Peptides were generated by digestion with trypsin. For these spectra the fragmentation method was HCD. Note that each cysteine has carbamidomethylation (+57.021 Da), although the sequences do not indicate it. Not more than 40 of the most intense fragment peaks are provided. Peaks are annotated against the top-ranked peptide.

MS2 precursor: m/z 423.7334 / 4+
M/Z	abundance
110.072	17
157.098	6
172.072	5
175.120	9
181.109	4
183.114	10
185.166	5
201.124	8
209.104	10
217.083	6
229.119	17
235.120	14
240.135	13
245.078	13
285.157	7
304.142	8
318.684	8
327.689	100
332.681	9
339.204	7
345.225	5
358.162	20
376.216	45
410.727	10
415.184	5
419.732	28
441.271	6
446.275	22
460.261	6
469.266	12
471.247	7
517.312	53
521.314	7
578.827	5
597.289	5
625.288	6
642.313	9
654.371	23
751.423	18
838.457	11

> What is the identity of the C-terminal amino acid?
R = arginine.

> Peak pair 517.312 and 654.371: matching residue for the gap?
Gap 137.059: histidine (H), residue mass 137.059.

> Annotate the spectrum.
y1 at 175.120, y3 at 345.225, y4 at 446.275, y5 at 517.312, y6 at 654.371, y6^2+ at 327.689, y7 at 751.423, y7^2+ at 376.216, y8 at 838.457, y8^2+ at 419.732, y9^2+ at 469.266, b2 at 229.119, b3 at 358.162, b4 at 471.247, b6 at 642.313, y6-H2O^2+ at 318.684, y8-H2O^2+ at 410.727, y9-H2O^2+ at 460.261, b6-NH3 at 625.288, a2 at 201.124, internal GN at 172.072, internal HA-CO at 181.109, internal HA at 209.104, internal DE-CO at 217.083, internal PH at 235.120, internal DE at 245.078, internal LGN at 285.157, internal DELG at 415.184, imm(H) at 110.072

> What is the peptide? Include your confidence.
IDELGNLVSPHATGIR
Probability: 99%
Close rivals: nothing close